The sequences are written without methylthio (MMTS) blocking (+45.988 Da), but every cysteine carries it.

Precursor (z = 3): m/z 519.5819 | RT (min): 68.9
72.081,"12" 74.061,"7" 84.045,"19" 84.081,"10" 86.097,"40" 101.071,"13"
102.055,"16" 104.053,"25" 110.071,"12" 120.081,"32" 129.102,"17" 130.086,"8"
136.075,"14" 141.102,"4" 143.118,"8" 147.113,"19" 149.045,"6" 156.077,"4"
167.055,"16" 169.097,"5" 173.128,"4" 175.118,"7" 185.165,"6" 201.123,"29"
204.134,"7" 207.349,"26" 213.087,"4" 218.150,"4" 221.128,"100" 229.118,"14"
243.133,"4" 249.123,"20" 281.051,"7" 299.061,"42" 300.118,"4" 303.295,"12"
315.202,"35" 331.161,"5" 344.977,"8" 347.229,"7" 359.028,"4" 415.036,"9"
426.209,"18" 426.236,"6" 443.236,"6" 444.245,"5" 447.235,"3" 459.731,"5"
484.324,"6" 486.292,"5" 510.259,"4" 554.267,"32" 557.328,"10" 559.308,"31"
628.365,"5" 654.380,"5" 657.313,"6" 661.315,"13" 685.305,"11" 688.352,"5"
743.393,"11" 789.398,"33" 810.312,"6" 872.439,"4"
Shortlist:
#1 RGPDQMEDALEPAK: 0.99
Mods: none
Elemental formula: C64H105N19O24S
Calculated mass: 1555.7301 Da
Bond coverage: 10 of 13
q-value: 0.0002
Neutral mass: 1555.724 Da
Residues whose order the peaks leave open: R1-D4
What each peak is:
- y1^2, 74.061
- immonium E-18, 84.045
- immonium K-17, 84.081
- immonium L/I, 86.097
- immonium Q, 101.071
- immonium E, 102.055
- immonium M, 104.053
- y1-18, 129.102
- y1-17, 130.086
- y1, 147.113
- y2-17, 201.123
- y2, 218.150
- y3, 315.202
- b4, 426.209
- y4-18, 426.236
- y4, 444.245
- b5, 554.267
- y5, 557.328
- y6, 628.365
- a6, 657.313
- b6, 685.305
- y7, 743.393
- y8, 872.439

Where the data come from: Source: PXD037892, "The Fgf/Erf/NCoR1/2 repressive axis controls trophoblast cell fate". Taxonomy: Mus musculus. The protease used was trypsin. Fragmentation type: HCD.